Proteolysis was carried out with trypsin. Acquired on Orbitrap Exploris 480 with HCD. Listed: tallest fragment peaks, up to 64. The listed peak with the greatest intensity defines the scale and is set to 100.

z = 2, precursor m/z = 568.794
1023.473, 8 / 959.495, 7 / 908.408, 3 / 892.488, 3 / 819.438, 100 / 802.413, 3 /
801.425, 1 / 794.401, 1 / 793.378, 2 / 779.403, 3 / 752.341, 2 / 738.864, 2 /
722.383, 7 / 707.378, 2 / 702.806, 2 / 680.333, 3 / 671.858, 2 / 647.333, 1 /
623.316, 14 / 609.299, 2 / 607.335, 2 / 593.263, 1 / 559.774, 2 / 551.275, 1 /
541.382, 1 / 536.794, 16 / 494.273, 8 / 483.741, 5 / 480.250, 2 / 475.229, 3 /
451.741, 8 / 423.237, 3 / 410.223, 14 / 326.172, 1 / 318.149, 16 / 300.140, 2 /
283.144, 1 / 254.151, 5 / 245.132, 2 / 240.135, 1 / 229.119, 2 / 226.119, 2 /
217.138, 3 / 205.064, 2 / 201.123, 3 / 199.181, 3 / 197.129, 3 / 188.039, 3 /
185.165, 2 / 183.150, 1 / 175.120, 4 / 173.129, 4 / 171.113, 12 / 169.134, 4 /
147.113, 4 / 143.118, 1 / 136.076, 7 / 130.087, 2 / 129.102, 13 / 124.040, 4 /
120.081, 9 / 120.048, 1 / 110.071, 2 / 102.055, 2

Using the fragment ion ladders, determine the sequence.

The neutral mass calculated from the precursor m/z 568.794 and charge 2+ is 1135.573 Da.

The y series is read from the C-terminus and starts from water plus a proton (19.018):
y1 175.120: +156.102 = R
y3 423.237: +248.117 = a gap (could be F + T, in either order)
y4 494.273: +71.036 = A
y5 623.316: +129.043 = E
y6 722.383: +99.067 = V
y7 819.438: +97.055 = P
Difference between MH+ and the last y ion: 317.14 = residues not identified by this step

b series, N-terminal residue first, counted from a proton (1.007):
b2 171.113: +170.106 = a gap (could be A + V, or G + L/I, in either order)
b3 318.149: +147.036 = M(+15.99)

Sequence with mass gaps: <gap 170.106>M[Oxidation]PVEA<gap 248.117>R.

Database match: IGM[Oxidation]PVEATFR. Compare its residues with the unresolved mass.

170.106 = IG (calculated 170.106)
248.117 = TF (calculated 248.116)
Total: 1135.570 Da calculated, 1135.573 Da from the precursor.

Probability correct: 99%
Annotated peaks:
- immonium E, 102.055
- immonium F, 120.081
- a2, 143.118
- int. PV-CO, 169.134
- b2, 171.113
- y1, 175.120
- int. PV, 197.129
- int. VE-CO, 201.123
- int. GM[Oxidation], 205.064
- int. VE, 229.119
- b3-CH4SO, 254.151
- b3-H2O, 300.140
- b3, 318.149
- int. PVE, 326.172
- y7^2, 410.223
- y3, 423.237
- y8-CH4SO^2, 451.741
- y8-NH3^2, 475.229
- y8^2, 483.741
- y4, 494.273
- precursor-CH4SO^2, 536.794
- y5, 623.316
- y6, 722.383
- y7-H2O, 801.425
- y7-NH3, 802.413
- y7, 819.438
- y9-CH4SO, 959.495